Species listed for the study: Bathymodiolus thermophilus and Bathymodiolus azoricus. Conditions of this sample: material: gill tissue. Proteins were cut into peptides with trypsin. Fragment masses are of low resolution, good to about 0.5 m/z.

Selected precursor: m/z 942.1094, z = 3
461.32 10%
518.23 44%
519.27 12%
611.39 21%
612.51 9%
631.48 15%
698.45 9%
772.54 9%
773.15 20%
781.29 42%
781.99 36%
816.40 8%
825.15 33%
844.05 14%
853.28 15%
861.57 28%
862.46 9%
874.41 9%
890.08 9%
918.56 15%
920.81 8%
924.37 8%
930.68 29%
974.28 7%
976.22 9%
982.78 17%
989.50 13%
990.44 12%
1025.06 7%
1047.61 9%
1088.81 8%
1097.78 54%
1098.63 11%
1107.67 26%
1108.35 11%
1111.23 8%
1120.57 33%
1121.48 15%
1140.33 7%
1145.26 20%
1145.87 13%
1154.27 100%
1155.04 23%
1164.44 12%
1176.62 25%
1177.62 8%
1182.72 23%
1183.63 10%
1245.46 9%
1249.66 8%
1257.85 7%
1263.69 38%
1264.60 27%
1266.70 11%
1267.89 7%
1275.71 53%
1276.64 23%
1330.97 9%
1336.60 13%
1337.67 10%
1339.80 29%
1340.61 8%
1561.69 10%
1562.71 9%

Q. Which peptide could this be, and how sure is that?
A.
#1 RIEVISYGEESPQSEMDNEIGWQK	0.99

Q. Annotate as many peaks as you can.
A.
mz,ion
461.32,y_3
518.23,y_4
631.48,y_5
874.41,y_7
989.50,y_8
1120.57,y_9
1249.66,y_10
1336.60,y_11
1561.69,y_13
781.29,y_13++
825.15,y_14++
982.78,y_17++
1107.67,y_19++
1164.44,y_20++
611.39,b_5
698.45,b_6
861.57,b_7
918.56,b_8
1047.61,b_9
1176.62,b_10
1263.69,b_11
853.28,b_15++
976.22,b_17++
1097.78,b_19++
1154.27,b_20++
1182.72,b_21++
1275.71,b_22++
1339.80,b_23++
772.54,y_13-H2O++
844.05,b_15-H2O++
1145.26,b_20-H2O++
1266.70,b_22-H2O++
519.27,y_4 13C
612.51,b_5 13C
862.46,b_7 13C
1121.48,y_9 13C
1177.62,b_10 13C
1264.60,b_11 13C
1337.67,y_11 13C
1562.71,y_13 13C

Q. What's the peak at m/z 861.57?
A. The peak at m/z 861.57 is b_7: the first 7 residues (RIEVISY), charge 1+.

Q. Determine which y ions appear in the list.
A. y3, y4, y5, y7, y8, y9, y10, y11, y13, y14, y17, y19 and y20.